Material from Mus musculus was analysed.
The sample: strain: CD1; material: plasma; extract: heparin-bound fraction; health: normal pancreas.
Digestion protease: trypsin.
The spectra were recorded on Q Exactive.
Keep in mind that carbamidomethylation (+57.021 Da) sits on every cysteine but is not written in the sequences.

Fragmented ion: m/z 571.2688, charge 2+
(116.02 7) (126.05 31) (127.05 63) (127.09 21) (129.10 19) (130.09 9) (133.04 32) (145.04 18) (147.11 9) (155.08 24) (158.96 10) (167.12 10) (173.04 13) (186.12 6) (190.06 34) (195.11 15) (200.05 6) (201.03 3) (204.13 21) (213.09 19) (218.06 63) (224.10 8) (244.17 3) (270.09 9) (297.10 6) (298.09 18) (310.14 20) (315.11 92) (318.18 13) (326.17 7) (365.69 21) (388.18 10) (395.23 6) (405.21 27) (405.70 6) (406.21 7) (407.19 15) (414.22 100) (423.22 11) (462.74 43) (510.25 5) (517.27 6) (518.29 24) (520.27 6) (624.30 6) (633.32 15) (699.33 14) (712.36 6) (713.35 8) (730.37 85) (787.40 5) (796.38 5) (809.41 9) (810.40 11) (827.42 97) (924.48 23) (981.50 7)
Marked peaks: y8(2+) (414.22); y8 (827.42); b3 (315.11); y7 (730.37); b2 (218.06); y9(2+) (462.74); a2 (190.06); a1 (133.04); y4 (405.21); internal GP (155.08); y5 (518.29); y9 (924.48); y7(2+) (365.69); internal GP-28 (127.09); y2 (204.13); internal PPD (310.14); y1-18 (129.10); internal PD (213.09); y6 (633.32); internal PP (195.11); internal PPPD (407.19); y3 (318.18); y8-17 (810.40); internal PPDI (423.22); internal PP-28 (167.12); y4-17 (388.18); y1-17 (130.09); y8-18 (809.41); y1 (147.11); y7-17 (713.35); y10 (981.50); internal PDI (326.17); y8-17(2+) (405.70); y2-18 (186.12); y7-18 (712.36); internal PPDISN (624.30); b3-18 (297.10); internal PPPDI (520.27); b2-18 (200.05); internal PPDIS (510.25)
Top hit: CGPPPDISNGK (near certain, 99%)
Formula: C47H76N14O17S
Calculated monoisotopic mass: 1140.5234 Da
Precursor mass error: -0.3 ppm
Intensity explained: 81%
Cleavages seen: 10 of 10
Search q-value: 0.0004
Measured neutral mass: 1140.523 Da
Order not fixed by the main ion series: none